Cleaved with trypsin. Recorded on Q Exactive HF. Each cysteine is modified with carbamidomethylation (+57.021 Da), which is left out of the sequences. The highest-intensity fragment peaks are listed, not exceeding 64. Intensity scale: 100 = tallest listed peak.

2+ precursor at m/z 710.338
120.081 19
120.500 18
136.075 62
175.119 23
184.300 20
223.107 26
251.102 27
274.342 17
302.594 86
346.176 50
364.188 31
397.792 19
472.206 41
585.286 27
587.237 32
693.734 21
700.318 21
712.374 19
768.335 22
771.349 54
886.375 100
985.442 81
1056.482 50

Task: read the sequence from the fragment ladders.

The precursor ion at m/z 710.338 carries charge 2+, so its neutral mass is 1418.661 Da.

y ladder (C-terminus first), start = water + proton (19.018):
y1 175.119: +156.101 = R
y3 472.206: +297.087 = a gap that may be C(+57.02) + H (this step gives no order)
y4 587.237: +115.031 = D
y5 700.318: +113.081 = L/I
y6 771.349: +71.031 = A
y7 886.375: +115.026 = D
y8 985.442: +99.067 = V
y9 1056.482: +71.040 = A
Delta mass, final y ion to intact peptide (MH+): 363.19 = an unresolved gap

b series read N-terminus first; origin at a proton (1.007):
b2 251.102: +250.095 = a gap that may be S + Y (this step gives no order)
b3 364.188: +113.086 = L/I

Putting the steps together: <gap 250.095>LAVDALD<gap 297.087>R. This is not a full sequence. L stands for leucine or isoleucine, which have the same mass.

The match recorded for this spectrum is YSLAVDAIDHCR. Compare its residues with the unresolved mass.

250.095 Da is YS, whose residues add up to 250.095.
297.087 Da is HC(+57.02), whose residues add up to 297.090.
The whole peptide comes to 1418.661 Da, against 1418.661 measured.

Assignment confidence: 0.99
Matched peaks: 175.119: y1, 472.206: y3, 587.237: y4, 700.318: y5, 771.349: y6, 886.375: y7, 985.442: y8, 1056.482: y9, 585.286: y10²⁺, 251.102: b2, 364.188: b3, 346.176: b3-H2O, 223.107: a2, 136.075: imm. Y